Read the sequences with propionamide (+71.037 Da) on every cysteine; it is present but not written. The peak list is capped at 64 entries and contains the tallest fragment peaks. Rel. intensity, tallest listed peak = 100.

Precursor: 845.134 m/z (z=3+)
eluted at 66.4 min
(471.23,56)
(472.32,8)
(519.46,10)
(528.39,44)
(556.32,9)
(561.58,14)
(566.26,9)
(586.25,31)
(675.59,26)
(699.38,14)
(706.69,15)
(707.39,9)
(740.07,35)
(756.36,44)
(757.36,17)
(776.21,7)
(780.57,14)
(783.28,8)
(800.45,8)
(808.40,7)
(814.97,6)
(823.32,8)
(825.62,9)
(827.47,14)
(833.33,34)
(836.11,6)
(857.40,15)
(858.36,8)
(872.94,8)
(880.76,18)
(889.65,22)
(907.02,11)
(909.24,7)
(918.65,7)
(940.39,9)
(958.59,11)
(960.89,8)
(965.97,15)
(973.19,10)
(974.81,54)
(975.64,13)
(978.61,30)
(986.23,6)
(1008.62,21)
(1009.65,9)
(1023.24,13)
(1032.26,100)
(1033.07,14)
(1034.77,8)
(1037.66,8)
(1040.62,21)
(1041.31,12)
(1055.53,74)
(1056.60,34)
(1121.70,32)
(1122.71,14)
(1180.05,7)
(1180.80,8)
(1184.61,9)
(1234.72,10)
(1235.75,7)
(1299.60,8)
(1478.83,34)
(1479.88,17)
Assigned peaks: y4 at 471.23, y5 at 586.25, y6 at 699.38, y7 at 756.36, y8 at 857.40, y9 at 958.59, y10 at 1055.53, y10^2 at 528.39, y11 at 1184.61, y12 at 1299.60, y13^2 at 706.69, b5 at 556.32, b9 at 1008.62, b10 at 1121.70, b10^2 at 561.58, b11 at 1234.72, b12^2 at 675.59, b13 at 1478.83, b13^2 at 740.07, b16^2 at 889.65, b18^2 at 974.81, b19^2 at 1032.26, b22^2 at 1180.05, b19-H2O^2 at 1023.24, y4 M+1 at 472.32, y7 M+1 at 757.36, y8 M+1 at 858.36, b9 M+1 at 1009.65, y10 M+1 at 1056.60, b10 M+1 at 1122.71, b11 M+1 at 1235.75, b13 M+1 at 1479.88
ID: SLLNKPELLILDEPTTGLDPQAR - 99%
Modified residues: none; Monoisotopic mass: 2532.3799 Da; Bonds covered: 13 of 22; Observed mass: 2532.380 Da

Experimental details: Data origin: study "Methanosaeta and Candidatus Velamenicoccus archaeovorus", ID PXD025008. Experimental condition: run type: fraction series; organism: Methanosaeta and Candidatus Velamenicoccus archaeovorus (enrichment culture); material: cells; medium: methanogenic medium with limonene as carbon source; extract: 10 000 S pellet (10kS cells); fraction: gel slice 02. Proteins were subjected to digestion with trypsin. The peptide ions were fragmented by CID; the mass spectrometer was LTQ Orbitrap Velos. Fragment masses are of low resolution, good to about 0.5 m/z.